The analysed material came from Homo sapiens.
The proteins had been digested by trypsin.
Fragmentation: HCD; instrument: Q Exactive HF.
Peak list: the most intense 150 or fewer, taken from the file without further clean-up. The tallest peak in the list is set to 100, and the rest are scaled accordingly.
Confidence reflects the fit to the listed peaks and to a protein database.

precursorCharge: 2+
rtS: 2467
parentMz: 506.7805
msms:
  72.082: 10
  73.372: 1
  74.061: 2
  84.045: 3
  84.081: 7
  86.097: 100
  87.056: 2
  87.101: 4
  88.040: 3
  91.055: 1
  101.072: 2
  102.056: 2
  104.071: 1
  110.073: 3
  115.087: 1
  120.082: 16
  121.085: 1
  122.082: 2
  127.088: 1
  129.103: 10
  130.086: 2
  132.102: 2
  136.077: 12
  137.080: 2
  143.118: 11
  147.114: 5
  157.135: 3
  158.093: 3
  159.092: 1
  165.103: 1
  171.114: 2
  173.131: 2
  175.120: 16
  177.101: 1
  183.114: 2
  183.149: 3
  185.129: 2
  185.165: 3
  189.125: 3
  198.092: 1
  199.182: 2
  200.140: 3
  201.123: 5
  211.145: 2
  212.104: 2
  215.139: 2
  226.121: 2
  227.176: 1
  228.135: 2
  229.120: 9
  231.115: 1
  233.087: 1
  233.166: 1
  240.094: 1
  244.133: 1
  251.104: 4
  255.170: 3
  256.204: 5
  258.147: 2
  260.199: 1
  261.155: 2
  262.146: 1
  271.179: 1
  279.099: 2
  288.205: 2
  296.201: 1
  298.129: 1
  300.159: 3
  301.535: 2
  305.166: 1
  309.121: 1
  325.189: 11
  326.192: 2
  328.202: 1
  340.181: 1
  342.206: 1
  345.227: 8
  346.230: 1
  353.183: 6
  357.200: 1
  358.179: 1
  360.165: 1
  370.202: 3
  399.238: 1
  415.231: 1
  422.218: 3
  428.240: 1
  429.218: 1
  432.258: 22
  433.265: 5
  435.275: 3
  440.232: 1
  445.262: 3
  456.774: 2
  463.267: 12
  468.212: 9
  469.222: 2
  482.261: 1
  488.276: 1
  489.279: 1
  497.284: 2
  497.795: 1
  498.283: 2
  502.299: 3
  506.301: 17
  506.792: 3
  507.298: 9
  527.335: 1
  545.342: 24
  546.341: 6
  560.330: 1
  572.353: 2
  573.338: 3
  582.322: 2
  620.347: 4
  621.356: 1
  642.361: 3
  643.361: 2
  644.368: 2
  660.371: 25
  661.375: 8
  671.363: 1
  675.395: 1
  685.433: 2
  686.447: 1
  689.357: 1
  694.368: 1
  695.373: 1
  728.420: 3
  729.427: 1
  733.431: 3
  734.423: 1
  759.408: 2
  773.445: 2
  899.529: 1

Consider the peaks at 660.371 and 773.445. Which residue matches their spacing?
The peaks are 113.074 apart, matching leucine or isoleucine (L/I) with residue mass 113.084.

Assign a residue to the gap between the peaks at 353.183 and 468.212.
Gap of 115.029 observed, consistent with residue mass 115.027 for aspartate (D).

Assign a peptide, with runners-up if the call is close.
(-17.03)-QQLDERLK
Est. probability: 0.98
Not ruled out: none in contention

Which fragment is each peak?
84.045 a1, 84.081 imm. K-NH3, 86.097 imm. L/I, 87.101 imm. L/I M+1, 88.040 imm. D, 101.072 imm. Q, 102.056 imm. E, 129.103 y1-H2O, 130.086 y1-NH3, 147.114 y1, 201.123 internal LD-CO, 212.104 a2, 229.120 internal LD, 260.199 y2, 325.189 a3, 326.192 a3 M+1, 353.183 b3, 399.238 internal ERL, 468.212 b4, 527.335 y4-H2O, 545.342 y4, 546.341 y4 M+1, 642.361 y5-H2O, 643.361 y5-H2O M+1, 660.371 y5, 661.375 y5 M+1, 773.445 y6

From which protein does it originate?
Myosin-3 (MYH3, P11055), residues 1075 to 1082; the same sequence is also encoded elsewhere (other genes: 1).

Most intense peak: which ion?
m/z 86.097 represents imm. L/I, namely the immonium ion of leucine or isoleucine.

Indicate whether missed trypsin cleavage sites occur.
Yes, 1: after R6.

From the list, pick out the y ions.
y1, y2, y4, y5 and y6.